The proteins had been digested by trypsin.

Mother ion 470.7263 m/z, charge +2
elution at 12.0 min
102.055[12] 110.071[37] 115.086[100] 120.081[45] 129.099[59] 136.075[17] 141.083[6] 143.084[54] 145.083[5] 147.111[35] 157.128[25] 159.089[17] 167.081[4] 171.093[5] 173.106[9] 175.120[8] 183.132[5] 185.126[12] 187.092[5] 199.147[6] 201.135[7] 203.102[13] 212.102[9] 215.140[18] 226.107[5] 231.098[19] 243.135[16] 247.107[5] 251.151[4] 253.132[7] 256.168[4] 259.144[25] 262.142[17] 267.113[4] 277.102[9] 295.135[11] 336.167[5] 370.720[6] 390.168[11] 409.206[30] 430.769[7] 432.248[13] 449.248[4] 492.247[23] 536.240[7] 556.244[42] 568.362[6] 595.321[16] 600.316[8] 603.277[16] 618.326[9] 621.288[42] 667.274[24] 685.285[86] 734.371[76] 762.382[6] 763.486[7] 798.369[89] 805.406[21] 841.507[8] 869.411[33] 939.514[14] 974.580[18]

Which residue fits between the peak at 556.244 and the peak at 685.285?
The distance between the peaks is 129.041, which fits the residue mass of glutamate (E), 129.043.

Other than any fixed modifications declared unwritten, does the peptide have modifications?
Yes, it has oxidation on M5.

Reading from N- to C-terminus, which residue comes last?
Lysine [K].

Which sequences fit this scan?
AALEM(ox)FDK (confidence 0.99)

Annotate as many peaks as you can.
immonium E (102.055) | a2 (115.086) | immonium F (120.081) | b2 (143.084) | y1 (147.111) | LE-CO internal (215.140) | LE internal (243.135) | b3 (256.168) | y2 (262.142) | LEM(ox) internal (390.168) | y3 (409.206) | y4-CH4SO (492.247) | y4 (556.244) | y5-CH4SO (621.288) | y5-H2O (667.274) | y5 (685.285) | y6-CH4SO (734.371) | y6 (798.369) | y7-CH4SO (805.406) | y7 (869.411)

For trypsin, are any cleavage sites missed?
No missed sites.